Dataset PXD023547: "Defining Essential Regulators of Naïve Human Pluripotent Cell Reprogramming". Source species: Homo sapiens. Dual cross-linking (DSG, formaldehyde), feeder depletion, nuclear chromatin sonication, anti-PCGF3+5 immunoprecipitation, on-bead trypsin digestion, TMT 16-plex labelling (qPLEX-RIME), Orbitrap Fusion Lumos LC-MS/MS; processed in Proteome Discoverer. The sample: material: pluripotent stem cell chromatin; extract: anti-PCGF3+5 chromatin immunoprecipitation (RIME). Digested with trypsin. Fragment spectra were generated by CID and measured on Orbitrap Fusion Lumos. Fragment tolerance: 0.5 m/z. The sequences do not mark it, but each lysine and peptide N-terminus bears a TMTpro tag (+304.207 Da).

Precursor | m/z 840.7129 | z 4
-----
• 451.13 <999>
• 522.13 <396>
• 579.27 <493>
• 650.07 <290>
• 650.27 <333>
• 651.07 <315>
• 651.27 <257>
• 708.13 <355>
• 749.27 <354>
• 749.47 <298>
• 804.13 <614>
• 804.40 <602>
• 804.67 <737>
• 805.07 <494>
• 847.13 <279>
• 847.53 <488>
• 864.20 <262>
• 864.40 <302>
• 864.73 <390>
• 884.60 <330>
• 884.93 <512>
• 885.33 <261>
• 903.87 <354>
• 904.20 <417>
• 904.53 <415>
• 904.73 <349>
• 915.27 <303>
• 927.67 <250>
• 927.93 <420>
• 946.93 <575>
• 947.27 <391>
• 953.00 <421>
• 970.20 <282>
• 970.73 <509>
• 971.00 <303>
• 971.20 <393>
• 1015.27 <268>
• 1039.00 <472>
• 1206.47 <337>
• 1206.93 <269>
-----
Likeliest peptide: N[Deamidated]GFIQSLKDDPSQSANVLGEAQK - 0.60; alternatively NGFIQSLKDDPSQSAN[Deamidated]VLGEAQK - 0.05
Peak identities (best match):
- y1, 451.13
- y2, 579.27
- y3, 650.27
- b8²⁺, 749.47
- b10²⁺, 864.40
- b17²⁺, 1206.47